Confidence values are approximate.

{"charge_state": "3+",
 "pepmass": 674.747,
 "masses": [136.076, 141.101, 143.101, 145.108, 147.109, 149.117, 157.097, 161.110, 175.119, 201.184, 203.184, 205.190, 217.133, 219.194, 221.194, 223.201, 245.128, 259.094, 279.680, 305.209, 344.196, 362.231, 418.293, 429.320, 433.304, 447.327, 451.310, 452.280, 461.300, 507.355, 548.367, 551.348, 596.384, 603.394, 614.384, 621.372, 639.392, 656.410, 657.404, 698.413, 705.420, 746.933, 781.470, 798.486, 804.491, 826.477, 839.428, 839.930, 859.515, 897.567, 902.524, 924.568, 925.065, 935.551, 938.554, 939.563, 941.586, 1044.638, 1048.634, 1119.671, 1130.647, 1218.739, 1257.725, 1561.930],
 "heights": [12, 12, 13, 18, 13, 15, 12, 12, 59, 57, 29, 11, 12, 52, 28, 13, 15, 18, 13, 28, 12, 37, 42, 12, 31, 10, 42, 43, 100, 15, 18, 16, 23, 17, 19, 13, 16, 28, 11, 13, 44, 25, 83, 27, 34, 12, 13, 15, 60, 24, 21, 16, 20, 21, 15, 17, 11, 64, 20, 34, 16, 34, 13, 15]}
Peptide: (itraq8)-GVPFVVALNK(itraq8)VDR
Confidence: confident, 99%
PTMs: an iTRAQ 8-plex tag on the N-terminus and an iTRAQ 8-plex tag on K10
Formula: C79[13C]14H156N24[15N]2O23
Explained intensity: 36%
Bond coverage: 8 of 12
Protein match: Eukaryotic translation initiation factor 5B (PTTT1_LOCUS49502, A0A8J9SIJ2)
Location: 120-132
Species: Phaeodactylum tricornutum
Precursor neutral mass: 2021.219 Da
Assigned peaks: 175.119 [y1+ +R], 935.551 [y5+], 1048.634 [y6+ +L], 1119.671 [y7+ +A], 1218.739 [y8+ +V], 1561.930 [y11+ +PFV], 781.470 [y11++], 362.231 [b1+ +(itraq8)-G], 461.300 [b2+ +V], 705.420 [b4+ +PF], 804.491 [b5+ +V], 924.568 [b12++], 433.304 [a2+], 344.196 [internal VPF], 305.209 [whole tag], 925.065 [b12++ M+1]

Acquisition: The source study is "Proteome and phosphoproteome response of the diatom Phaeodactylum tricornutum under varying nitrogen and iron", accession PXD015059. The analysed material came from Phaeodactylum tricornutum. Experimental condition: material: cells. Digestion protease: trypsin. MS instrument: LTQ Orbitrap Velos.